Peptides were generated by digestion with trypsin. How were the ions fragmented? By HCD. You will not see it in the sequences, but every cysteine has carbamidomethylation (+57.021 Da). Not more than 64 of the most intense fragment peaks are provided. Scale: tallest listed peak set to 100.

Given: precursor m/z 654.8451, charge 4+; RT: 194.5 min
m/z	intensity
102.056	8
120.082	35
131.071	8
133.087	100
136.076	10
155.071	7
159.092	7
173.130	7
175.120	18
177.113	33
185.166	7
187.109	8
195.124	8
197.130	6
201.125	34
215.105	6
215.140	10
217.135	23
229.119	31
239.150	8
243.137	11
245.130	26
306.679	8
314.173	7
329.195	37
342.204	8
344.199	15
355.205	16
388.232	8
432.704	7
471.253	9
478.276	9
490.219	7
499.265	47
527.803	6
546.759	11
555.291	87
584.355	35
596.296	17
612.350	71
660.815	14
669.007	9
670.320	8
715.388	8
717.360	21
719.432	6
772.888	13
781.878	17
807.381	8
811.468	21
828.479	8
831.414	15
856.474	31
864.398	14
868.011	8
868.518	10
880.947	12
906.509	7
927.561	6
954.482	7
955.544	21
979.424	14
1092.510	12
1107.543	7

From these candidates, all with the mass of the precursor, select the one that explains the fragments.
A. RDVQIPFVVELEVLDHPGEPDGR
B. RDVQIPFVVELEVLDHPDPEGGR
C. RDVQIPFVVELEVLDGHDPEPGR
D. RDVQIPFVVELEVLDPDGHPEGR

Choice C (RDVQIPFVVELEVLDGHDPEPGR).

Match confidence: confident
Fragment ions: 175.120 = y1 +R, 329.195 = y3 +PG, 555.291 = y5 +PE, 670.320 = y6 +D, 807.381 = y7 +H, 864.398 = y8 +G, 432.704 = y8++, 979.424 = y9 +D, 490.219 = y9++, 1092.510 = y10 +L, 546.759 = y10++, 596.296 = y11++ +V, 660.815 = y12++ +E, 717.360 = y13++ +L, 781.878 = y14++ +E, 831.414 = y15++ +V, 880.947 = y16++ +V, 954.482 = y17++ +F, 669.007 = y18+++ +P, 499.265 = b4, 612.350 = b5 +I, 306.679 = b5++, 355.205 = b6++ +P, 856.474 = b7 +F, 955.544 = b8 +V, 478.276 = b8++, 527.803 = b9++ +V, 584.355 = a5, 828.479 = a7, 187.109 = int(DV-CO), 201.125 = int(VE-CO), 215.105 = int(DV), 215.140 = int(EL-CO), 217.135 = int(PF-CO), 229.119 = int(VE), 243.137 = int(EL), 245.130 = int(PF), 342.204 = int(VEL), 344.199 = int(PFV), 102.056 = imm E, 120.082 = imm F